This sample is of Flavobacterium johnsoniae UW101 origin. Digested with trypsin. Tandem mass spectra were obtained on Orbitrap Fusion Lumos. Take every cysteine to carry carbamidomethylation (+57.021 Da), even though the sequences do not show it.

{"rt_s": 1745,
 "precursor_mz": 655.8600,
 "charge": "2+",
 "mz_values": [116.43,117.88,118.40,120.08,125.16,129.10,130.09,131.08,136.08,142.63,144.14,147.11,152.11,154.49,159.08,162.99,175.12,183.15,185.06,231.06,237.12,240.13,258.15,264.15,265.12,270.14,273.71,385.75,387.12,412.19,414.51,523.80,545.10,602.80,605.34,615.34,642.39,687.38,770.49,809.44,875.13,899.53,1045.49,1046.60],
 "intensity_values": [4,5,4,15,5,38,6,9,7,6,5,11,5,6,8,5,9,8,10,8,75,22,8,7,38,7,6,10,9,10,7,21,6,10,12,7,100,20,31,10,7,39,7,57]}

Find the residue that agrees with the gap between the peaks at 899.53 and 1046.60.
Taking the difference yields 147.07, in agreement with phenylalanine (F), residue mass 147.07.

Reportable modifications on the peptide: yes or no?
None.

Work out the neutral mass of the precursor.
1309.705 Da, the result of (m/z minus 1.00728) times 2.

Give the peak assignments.
120.08 Imm-F | 136.08 Imm-Y | 175.12 y1 | 237.12 a2 | 240.13 int. EK-H2O | 258.15 int. EK | 265.12 b2 | 385.75 y7^2+ | 412.19 b3 | 523.80 y9^2+ | 605.34 y10^2+ | 642.39 y6 | 770.49 y7 | 899.53 y8 | 1046.60 y9

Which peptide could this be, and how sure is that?
TYFEKPLLGSR
Confidence: confident

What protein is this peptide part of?
PKD domain containing protein (Fjoh_1123, A5FKW5), residues 106 to 116.

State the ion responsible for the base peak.
Peak m/z 642.39 -> y6: the last 6 residues (PLLGSR), charge 1+.